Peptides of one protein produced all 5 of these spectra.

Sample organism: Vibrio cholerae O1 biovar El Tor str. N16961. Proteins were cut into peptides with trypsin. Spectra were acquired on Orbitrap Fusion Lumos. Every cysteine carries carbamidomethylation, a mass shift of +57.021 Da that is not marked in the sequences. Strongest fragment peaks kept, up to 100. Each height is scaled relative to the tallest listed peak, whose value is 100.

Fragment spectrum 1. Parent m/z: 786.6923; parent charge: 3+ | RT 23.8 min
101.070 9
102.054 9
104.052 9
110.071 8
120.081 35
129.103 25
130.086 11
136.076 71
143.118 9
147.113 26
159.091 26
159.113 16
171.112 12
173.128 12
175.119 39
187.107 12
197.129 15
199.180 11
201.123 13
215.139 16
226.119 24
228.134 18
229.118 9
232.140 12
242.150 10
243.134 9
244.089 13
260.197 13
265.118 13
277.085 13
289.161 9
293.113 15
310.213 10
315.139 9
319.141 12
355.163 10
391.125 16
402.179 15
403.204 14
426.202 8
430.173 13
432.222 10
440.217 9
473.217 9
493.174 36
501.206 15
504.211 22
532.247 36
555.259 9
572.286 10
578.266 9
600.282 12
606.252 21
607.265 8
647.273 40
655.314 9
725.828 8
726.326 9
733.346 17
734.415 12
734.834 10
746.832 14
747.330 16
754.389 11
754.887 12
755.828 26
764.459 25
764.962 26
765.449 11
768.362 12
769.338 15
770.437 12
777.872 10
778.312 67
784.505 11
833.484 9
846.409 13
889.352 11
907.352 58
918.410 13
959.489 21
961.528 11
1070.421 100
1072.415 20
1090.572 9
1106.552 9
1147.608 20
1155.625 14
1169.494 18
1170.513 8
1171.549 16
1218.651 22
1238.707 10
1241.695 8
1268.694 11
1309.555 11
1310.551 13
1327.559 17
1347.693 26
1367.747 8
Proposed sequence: ADGWAVGFNLGTVYEMDENNR
Confidence: 90%
Matched peaks: [(102.054, "imm(E)"), (104.052, "imm(M)"), (120.081, "imm(F)"), (136.076, "imm(Y)"), (159.091, "imm(W)"), (175.119, "y1"), (228.134, "int AVG"), (244.089, "b3"), (289.161, "y2"), (315.139, "y5-H2O++"), (319.141, "int GFN"), (402.179, "a4"), (403.204, "y3"), (430.173, "b4"), (432.222, "int GFNL"), (473.217, "a5"), (501.206, "b5"), (532.247, "y4"), (572.286, "a6"), (600.282, "b6"), (647.273, "y5"), (769.338, "y13-NH3++"), (778.312, "y6"), (889.352, "y7-H2O"), (907.352, "y7"), (918.410, "b9"), (1070.421, "y8"), (1169.494, "y9"), (1171.549, "b12-H2O"), (1309.555, "y11-H2O"), (1310.551, "y11-H2O isotope"), (1327.559, "y11")]

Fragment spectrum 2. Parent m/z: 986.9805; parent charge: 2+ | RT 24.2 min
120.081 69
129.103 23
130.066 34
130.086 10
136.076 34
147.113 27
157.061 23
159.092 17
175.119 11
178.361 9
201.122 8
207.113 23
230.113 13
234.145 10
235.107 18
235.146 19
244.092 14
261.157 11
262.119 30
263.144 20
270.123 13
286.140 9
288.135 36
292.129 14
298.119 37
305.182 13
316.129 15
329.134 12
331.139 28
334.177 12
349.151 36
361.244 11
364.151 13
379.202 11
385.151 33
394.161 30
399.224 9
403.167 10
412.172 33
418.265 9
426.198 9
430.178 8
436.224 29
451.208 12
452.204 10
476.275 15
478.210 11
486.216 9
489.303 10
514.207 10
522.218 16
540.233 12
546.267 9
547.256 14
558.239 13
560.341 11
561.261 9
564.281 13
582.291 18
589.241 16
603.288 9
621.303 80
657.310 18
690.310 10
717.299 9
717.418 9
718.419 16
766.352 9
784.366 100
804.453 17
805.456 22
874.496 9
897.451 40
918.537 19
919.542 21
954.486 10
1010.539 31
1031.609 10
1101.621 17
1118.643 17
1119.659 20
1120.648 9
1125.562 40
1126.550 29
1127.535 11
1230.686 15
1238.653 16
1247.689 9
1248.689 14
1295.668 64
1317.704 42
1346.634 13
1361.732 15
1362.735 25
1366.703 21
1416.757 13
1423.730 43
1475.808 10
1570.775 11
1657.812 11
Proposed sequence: EWSFGAGLDLIYGQGTMK
Confidence: 99%
Matched peaks: [(120.081, "imm(F)"), (129.103, "y1-H2O"), (130.086, "y1-NH3"), (136.076, "imm(Y)"), (147.113, "y1"), (159.092, "imm(W)"), (207.113, "int SF-CO"), (235.107, "int SF"), (286.140, "int GLD"), (288.135, "a2"), (292.129, "int SFG"), (298.119, "b2-H2O"), (316.129, "b2"), (334.177, "int IYG"), (349.151, "int YGQ"), (379.202, "y3"), (385.151, "b3-H2O"), (399.224, "int GLDL"), (403.167, "b3"), (436.224, "y4"), (478.210, "int WSFG"), (546.267, "y5-H2O"), (547.256, "y5-NH3"), (564.281, "y5"), (589.241, "b5-H2O"), (603.288, "y6-H2O"), (621.303, "y6"), (717.299, "b7-H2O"), (766.352, "y7-H2O"), (784.366, "y7"), (897.451, "y8"), (1010.539, "y9"), (1125.562, "y10"), (1238.653, "y11"), (1295.668, "y12"), (1366.703, "y13"), (1423.730, "y14"), (1657.812, "y16")]

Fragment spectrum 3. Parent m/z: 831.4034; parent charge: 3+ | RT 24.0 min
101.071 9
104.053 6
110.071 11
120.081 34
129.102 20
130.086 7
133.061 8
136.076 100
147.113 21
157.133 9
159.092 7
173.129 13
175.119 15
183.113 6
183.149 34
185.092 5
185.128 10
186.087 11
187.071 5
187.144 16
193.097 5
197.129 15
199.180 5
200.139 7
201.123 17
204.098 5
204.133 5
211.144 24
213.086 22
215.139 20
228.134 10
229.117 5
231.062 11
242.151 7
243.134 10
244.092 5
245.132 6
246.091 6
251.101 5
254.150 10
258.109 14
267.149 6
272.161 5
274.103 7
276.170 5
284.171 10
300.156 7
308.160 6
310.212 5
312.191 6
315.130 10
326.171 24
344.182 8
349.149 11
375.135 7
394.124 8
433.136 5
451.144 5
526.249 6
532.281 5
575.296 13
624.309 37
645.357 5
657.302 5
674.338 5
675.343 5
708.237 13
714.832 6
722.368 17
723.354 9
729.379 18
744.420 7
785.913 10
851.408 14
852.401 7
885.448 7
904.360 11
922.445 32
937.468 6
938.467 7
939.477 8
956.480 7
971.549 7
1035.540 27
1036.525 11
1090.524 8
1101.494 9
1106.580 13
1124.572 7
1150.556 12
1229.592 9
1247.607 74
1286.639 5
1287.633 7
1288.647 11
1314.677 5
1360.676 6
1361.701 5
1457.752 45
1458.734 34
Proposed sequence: DDYGQEITLPLPDIAEFSGFHK
Confidence: 99%
Matched peaks: [(101.071, "imm(Q)"), (110.071, "imm(H)"), (120.081, "imm(F)"), (129.102, "y1-H2O"), (130.086, "y1-NH3"), (136.076, "imm(Y)"), (147.113, "y1"), (157.133, "int IA-CO"), (183.149, "int LP-CO"), (185.092, "int PD-CO"), (185.128, "int IA"), (186.087, "int GQ"), (187.144, "int IT-CO"), (197.129, "int IT-H2O"), (201.123, "int DI-CO"), (211.144, "int LP"), (213.086, "int PD"), (215.139, "int IT"), (229.117, "int DI"), (231.062, "b2"), (243.134, "int EI"), (258.109, "int QE"), (267.149, "y2-NH3"), (284.171, "y2"), (300.156, "int DIA"), (312.191, "int TLP"), (315.130, "int GQE"), (326.171, "int LPD"), (344.182, "int EIT"), (349.149, "int YGQ"), (394.124, "b3"), (433.136, "b4-H2O"), (451.144, "b4"), (526.249, "int PDIAE"), (575.296, "y5"), (624.309, "y11++"), (708.237, "b6"), (722.368, "y6"), (729.379, "y13++"), (785.913, "y14++"), (851.408, "y7"), (904.360, "b8-H2O"), (922.445, "y8"), (1035.540, "y9"), (1150.556, "y10"), (1229.592, "y11-H2O"), (1247.607, "y11"), (1360.676, "y12"), (1457.752, "y13")]

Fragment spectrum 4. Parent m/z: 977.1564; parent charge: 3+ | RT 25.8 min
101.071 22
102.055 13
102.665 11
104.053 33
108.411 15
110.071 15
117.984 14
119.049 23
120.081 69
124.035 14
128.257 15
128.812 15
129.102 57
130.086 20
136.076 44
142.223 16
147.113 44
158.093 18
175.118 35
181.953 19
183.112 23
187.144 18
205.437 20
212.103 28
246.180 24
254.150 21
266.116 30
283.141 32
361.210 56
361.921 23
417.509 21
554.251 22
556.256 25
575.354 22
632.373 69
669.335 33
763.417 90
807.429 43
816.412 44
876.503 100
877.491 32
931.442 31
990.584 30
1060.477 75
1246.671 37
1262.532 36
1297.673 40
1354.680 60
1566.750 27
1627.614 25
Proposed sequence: NPAAMALFDEMALSLGFETITTMIDVK
Confidence: 90%
Matched peaks: [(102.055, "imm(E)"), (104.053, "imm(M)"), (120.081, "imm(F)"), (129.102, "y1-H2O"), (130.086, "y1-NH3"), (147.113, "y1"), (212.103, "b2"), (246.180, "y2"), (266.116, "b3-NH3"), (283.141, "b3"), (361.210, "y3"), (556.256, "b6"), (669.335, "b7"), (807.429, "y7"), (816.412, "b8"), (931.442, "b9"), (1060.477, "b10"), (1262.532, "b12"), (1297.673, "y11"), (1354.680, "y12")]
Likely also present: LLNGSFGEASFQIGSSSGEAIIMGLTSVR/3 at m/z 976.83, with y1 175.118, y5 575.354, y6 632.373, y7 763.417, y8 876.503

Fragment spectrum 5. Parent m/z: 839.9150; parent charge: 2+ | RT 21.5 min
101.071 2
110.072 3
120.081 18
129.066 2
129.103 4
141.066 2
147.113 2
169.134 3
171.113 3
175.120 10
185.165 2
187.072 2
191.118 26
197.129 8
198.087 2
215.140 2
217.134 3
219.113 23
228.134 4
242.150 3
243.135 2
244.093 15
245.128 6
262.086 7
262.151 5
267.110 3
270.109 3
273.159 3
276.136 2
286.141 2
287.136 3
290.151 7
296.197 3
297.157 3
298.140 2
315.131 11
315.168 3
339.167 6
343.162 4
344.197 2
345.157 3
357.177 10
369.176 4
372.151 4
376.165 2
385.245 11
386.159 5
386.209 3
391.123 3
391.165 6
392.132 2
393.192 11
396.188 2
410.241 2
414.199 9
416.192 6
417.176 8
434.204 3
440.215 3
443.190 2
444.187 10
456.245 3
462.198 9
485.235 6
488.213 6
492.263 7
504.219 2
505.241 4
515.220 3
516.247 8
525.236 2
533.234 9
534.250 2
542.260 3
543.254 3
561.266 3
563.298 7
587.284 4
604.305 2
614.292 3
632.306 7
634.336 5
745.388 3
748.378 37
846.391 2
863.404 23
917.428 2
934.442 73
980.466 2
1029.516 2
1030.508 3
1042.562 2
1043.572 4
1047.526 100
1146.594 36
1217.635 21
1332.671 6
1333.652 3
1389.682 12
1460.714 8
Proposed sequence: AFAGDAVIADNAAVMSR
Confidence: 99%
Matched peaks: [(101.071, "int AG-CO"), (120.081, "imm(F)"), (129.066, "int AG"), (171.113, "int AV"), (175.120, "y1"), (187.072, "int DA"), (191.118, "a2"), (219.113, "b2"), (242.150, "int AAV"), (244.093, "int AGD"), (245.128, "y2-NH3"), (262.151, "y2"), (276.136, "int FAG"), (286.141, "int DAV"), (290.151, "b3"), (315.131, "int AGDA"), (343.162, "int GDAV"), (372.151, "int ADNA"), (376.165, "y3-NH3"), (391.165, "int FAGD"), (393.192, "y3"), (414.199, "int IADN"), (434.204, "a5"), (444.187, "b5-H2O"), (462.198, "b5"), (492.263, "y4"), (505.241, "a6"), (533.234, "b6"), (563.298, "y5"), (614.292, "b7-H2O"), (632.306, "b7"), (634.336, "y6"), (745.388, "b8"), (748.378, "y7"), (863.404, "y8"), (934.442, "y9"), (1029.516, "y10-H2O"), (1030.508, "y10-NH3"), (1047.526, "y10"), (1146.594, "y11"), (1217.635, "y12"), (1332.671, "y13"), (1389.682, "y14"), (1460.714, "y15")]

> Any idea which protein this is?
Long-chain fatty acid transport protein (VC_1043, Q9KT62).

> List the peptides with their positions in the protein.
AFAGDAVIADNAAVMSR (41-57), NPAAMALFDEMALSLGFETITTMIDVK (58-84), EWSFGAGLDLIYGQGTMK (170-187), ADGWAVGFNLGTVYEMDENNR (220-240), DDYGQEITLPLPDIAEFSGFHK (255-276).

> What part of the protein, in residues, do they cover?
Out of 428 residues, 105; that is 25%.